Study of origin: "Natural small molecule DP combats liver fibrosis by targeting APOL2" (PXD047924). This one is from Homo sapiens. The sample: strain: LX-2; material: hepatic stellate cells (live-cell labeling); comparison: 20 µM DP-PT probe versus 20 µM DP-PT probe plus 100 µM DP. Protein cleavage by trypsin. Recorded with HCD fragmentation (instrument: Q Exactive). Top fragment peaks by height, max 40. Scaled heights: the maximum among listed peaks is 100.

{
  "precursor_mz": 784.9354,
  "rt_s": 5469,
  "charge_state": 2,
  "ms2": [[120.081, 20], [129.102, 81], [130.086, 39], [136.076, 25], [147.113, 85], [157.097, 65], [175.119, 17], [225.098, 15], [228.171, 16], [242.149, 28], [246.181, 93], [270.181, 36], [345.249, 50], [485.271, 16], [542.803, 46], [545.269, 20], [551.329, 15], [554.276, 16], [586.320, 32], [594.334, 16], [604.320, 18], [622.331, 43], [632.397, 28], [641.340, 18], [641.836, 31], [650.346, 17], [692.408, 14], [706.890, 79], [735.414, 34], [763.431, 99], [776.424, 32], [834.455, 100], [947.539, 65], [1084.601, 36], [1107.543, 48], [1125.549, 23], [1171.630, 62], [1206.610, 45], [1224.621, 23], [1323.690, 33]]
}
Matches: {"[Carbamyl]-ILQSHISDTSVVVK": "fairly confident"}
Calculated mass: 1567.8570 Da | Error: -0.5 ppm | Intensity explained: 87% | Backbone bonds with an ion: 11 of 13 | Observed mass: 1567.856 Da | Residues the ladder does not order: S7-D8, T9-S10
Explained peaks: a1 (129.102), y1-NH3 (130.086), y1 (147.113), b1 (157.097), int(SH) (225.098), y2-H2O (228.171), int(LQ) (242.149), y2 (246.181), b2 (270.181), y3 (345.249), b4 (485.271), y10++ (542.803), b10-H2O++ (554.276), y11++ (586.320), a5 (594.334), b5-H2O (604.320), b5 (622.331), y6 (632.397), y12-H2O++ (641.340), y12-NH3++ (641.836), y12++ (650.346), y13++ (706.890), b6 (735.414), precursor-NH3++ (776.424), y8 (834.455), y9 (947.539), y10 (1084.601), b10-H2O (1107.543), b10 (1125.549), y11 (1171.630), b11-H2O (1206.610), b11 (1224.621), b12 (1323.690)